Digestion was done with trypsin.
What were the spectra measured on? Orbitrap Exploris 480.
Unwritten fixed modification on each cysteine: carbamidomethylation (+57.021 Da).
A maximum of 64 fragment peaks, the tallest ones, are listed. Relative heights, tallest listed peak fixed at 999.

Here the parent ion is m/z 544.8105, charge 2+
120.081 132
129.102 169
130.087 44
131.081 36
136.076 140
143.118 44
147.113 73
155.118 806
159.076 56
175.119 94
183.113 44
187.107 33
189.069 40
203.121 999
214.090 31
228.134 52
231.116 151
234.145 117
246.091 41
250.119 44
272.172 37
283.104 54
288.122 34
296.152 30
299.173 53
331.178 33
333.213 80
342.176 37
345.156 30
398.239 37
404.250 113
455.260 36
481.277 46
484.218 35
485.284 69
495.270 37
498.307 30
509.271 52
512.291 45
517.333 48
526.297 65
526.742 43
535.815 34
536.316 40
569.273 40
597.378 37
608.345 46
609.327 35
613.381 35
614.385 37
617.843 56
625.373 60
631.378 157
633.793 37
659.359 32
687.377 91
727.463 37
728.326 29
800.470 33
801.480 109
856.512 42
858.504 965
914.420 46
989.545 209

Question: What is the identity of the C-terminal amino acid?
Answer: K = lysine.

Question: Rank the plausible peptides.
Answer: VMGGINLAVSK
Confidence: 0.99

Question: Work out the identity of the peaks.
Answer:
m/z 129.10: y(1)-H2O
m/z 130.09: y(1)-NH3
m/z 147.11: y(1)
m/z 187.11: internal VS
m/z 189.07: internal MG
m/z 203.12: a(2)
m/z 228.13: internal IN
m/z 231.12: b(2)
m/z 234.15: y(2)
m/z 246.09: internal MGG
m/z 299.17: internal NLA
m/z 333.21: y(3)
m/z 342.18: internal GGIN
m/z 345.16: b(4)
m/z 398.24: internal GINL
m/z 404.25: y(4)
m/z 517.33: y(5)
m/z 631.38: y(6)
m/z 801.48: y(8)
m/z 858.50: y(9)
m/z 989.55: y(10)

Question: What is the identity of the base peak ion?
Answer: m/z 203.121, ion a(2), the first 2 residues (VM), charge 1+, minus CO.

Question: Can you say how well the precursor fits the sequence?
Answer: m/z calculated: 544.8103. Resulting error: +0.4 ppm.